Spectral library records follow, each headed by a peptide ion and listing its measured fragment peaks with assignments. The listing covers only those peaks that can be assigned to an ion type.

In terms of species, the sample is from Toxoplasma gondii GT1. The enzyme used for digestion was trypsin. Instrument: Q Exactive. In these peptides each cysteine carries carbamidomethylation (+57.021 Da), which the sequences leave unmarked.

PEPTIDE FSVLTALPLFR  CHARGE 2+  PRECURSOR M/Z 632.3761
120.081	447	imm(F)
157.133	90	int(AL-CO)
159.112	50	int(SV-CO)
169.098	195	int(SV-H2O)
175.118	117	y1
183.148	59	int(LP-CO)
185.129	54	int(AL)
185.164	84	int(VL-CO)
187.107	69	int(SV)
207.111	115	a2
211.143	71	int(LP)
213.161	68	int(VL)
217.097	149	b2-H2O
235.107	237	b2
268.164	59	int(LTA-H2O)
286.177	73	int(LTA)
314.208	51	int(VLT)
316.165	433	b3-H2O
334.174	90	b3
515.297	93	y4-NH3
532.324	571	y4
645.409	271	y5
716.442	444	y6
817.491	999	y7
912.570	60	y8-H2O
930.578	577	y8
1029.635	93	y9
1116.663	82	y10
Chance of being right: 99%

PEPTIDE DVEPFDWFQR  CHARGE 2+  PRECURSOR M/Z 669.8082
102.055	69	imm(E)
120.081	234	imm(F)
159.091	34	imm(W)
175.118	140	y1
187.107	999	a2
201.123	37	int(VE-CO)
215.102	410	b2
217.134	159	int(PF-CO)
229.117	20	int(VE)
245.127	65	int(PF)
263.102	41	int(FD)
286.149	24	y2-NH3
303.175	72	y2
344.144	49	b3
360.154	105	int(PFD)
433.216	33	y3-NH3
450.245	156	y3
498.238	243	y7++
619.299	35	y4-NH3
636.323	448	y4
751.350	417	y5
881.395	18	y6-NH3
898.418	274	y6
978.447	54	y7-NH3
995.471	962	y7
1106.495	45	y8-H2O
1124.516	112	y8
Chance of being right: 99%

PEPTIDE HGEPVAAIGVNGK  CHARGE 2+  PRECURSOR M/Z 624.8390
102.055	221	imm(E)
110.072	863	imm(H)
129.102	999	y1-H2O
130.087	151	y1-NH3
147.113	200	y1
167.093	110	a2
186.124	156	y2-H2O
195.088	602	b2
204.135	303	y2
301.152	178	y3-NH3
306.120	615	b3-H2O
318.178	264	y3
324.130	662	b3
339.202	106	int(PVAA)
457.243	111	y5-NH3
474.268	329	y5
587.355	144	y6
662.327	248	b7
729.422	107	y8
775.404	115	b8
832.439	173	b9
925.548	555	y10
1111.618	166	y12
Chance of being right: 99%